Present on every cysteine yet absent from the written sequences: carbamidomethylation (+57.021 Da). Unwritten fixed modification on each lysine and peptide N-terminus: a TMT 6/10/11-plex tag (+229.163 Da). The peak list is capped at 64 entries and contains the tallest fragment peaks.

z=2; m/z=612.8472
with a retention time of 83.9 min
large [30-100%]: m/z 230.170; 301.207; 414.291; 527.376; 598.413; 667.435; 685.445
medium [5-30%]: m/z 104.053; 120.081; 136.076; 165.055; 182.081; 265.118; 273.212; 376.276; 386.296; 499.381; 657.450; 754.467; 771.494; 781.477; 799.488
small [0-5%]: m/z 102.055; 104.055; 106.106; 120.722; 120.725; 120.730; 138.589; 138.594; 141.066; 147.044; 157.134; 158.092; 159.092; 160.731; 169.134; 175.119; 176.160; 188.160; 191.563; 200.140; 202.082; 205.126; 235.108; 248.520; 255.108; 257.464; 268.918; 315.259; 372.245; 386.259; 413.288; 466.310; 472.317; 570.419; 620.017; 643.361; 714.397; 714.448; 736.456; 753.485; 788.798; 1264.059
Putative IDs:
- AIIASNIMY [0.99]
Chemical formula: C53[13C]4H94N11[15N]O15S | Calculated monoisotopic mass: 1223.6787 Da | Share of listed intensity explained: 79% | Bonds covered: 7 of 8 | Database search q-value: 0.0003 | Protein match: Exportin-1 (emb, Q9TVM2) | Observed mass: 1223.680 Da
Identified fragments: [(104.053, "imm M"), (136.076, "imm Y"), (182.081, "y(1)"), (202.082, "internal SN"), (230.170, "whole tag"), (273.212, "a(1)"), (301.207, "b(1)"), (386.296, "a(2)"), (414.291, "b(2)"), (499.381, "a(3)"), (527.376, "b(3)"), (570.419, "a(4)"), (598.413, "b(4)"), (657.450, "a(5)"), (667.435, "b(5)-H2O"), (685.445, "b(5)"), (771.494, "a(6)"), (781.477, "b(6)-H2O"), (799.488, "b(6)")]

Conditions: Organism of origin: Drosophila melanogaster. Recorded for this sample: material: whole embryos; time: 3-5 h after egg laying (post-MZT); extract: iPOND streptavidin pull-down of EdU-labelled nascent chromatin; multiplexed conditions: EdU pulse and thymidine chase replicates. Peptides were generated by digestion with trypsin. MS/MS fragmentation: HCD.